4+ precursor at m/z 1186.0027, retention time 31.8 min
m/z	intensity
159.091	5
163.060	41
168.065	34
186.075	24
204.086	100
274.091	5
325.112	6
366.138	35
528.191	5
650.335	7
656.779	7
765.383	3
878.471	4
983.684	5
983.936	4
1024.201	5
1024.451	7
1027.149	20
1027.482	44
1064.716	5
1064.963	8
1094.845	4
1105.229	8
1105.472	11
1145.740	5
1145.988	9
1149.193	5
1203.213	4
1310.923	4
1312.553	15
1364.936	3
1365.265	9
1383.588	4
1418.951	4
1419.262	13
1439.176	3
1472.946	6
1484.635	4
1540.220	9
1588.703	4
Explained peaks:
650.335	y6
1312.553	y12
656.779	y12^2
1383.588	y13 +A
1484.635	y14 +T
765.383	b8
878.471	b9 +I
168.065	oxonium HexNAc-2H2O
186.075	oxonium HexNAc-H2O
204.086	oxonium HexNAc
366.138	oxonium HexHexNAc
528.191	oxonium Hex2HexNAc
1027.149	Y1^3
1094.845	Y2^3
1540.220	Y1^2
159.091	immonium W
1027.482	Y1^3 isotope
Best candidate: AEIHGGSLINLTWTAPGDDYDHGTAHK plus an N-glycan near 1865 Da; its composition is open
Chance of being right: 90%
Runners-up: none
Precursor neutral mass: 4739.982 Da

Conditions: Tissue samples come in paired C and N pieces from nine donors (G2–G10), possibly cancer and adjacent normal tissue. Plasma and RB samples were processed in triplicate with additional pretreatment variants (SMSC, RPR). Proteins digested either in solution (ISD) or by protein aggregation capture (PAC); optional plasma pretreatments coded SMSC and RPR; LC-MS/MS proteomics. The protein sample was treated with trypsin for digestion. Which fragmentation method? HCD.